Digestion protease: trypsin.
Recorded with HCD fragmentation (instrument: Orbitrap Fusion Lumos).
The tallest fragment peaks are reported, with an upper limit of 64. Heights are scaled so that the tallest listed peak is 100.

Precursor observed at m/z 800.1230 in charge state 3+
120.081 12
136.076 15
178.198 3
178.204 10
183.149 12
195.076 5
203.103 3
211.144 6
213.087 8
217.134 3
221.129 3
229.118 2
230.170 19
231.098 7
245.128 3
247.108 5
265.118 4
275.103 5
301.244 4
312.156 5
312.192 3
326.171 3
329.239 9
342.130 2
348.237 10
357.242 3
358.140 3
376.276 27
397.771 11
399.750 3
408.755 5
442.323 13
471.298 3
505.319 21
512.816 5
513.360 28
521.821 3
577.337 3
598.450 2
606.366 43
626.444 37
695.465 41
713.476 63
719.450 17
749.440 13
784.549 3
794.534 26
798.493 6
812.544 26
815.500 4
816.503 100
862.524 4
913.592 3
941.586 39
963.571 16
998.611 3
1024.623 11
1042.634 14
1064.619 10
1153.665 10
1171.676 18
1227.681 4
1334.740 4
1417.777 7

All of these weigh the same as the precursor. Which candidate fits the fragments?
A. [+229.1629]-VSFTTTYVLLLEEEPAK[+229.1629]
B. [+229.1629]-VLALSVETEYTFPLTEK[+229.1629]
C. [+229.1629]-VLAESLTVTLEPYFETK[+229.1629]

The answer is [+229.1629]-VLALSVETEYTFPLTEK[+229.1629], option B. The b and y ions that match come to 2 for A, 19 for B and 6 for C.

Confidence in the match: 0.99
Peak assignments: 120.081: immonium F, 136.076: immonium Y, 183.149: internal-PL-CO, 203.103: internal-ET-CO, 211.144: internal-PL, 213.087: internal-ET-H2O, 217.134: internal-FP-CO, 229.118: internal-VE, 230.170: tag ion, 231.098: internal-ET, 245.128: internal-FP, 247.108: internal-YT-H2O, 265.118: internal-YT, 301.244: a1, 312.192: internal-PLT, 329.239: b1, 376.276: y1, 399.750: y5-H2O(2+), 408.755: y5(2+), 442.323: b2, 505.319: y2, 513.360: b3, 598.450: a4, 606.366: y3, 626.444: b4, 695.465: b5-H2O, 713.476: b5, 719.450: y4, 784.549: a6, 794.534: b6-H2O, 798.493: y5-H2O, 812.544: b6, 816.503: y5, 913.592: a7, 941.586: b7, 963.571: y6, 1024.623: b8-H2O, 1042.634: b8, 1064.619: y7, 1153.665: b9-H2O, 1171.676: b9, 1227.681: y8, 1334.740: b10, 1417.777: b11-H2O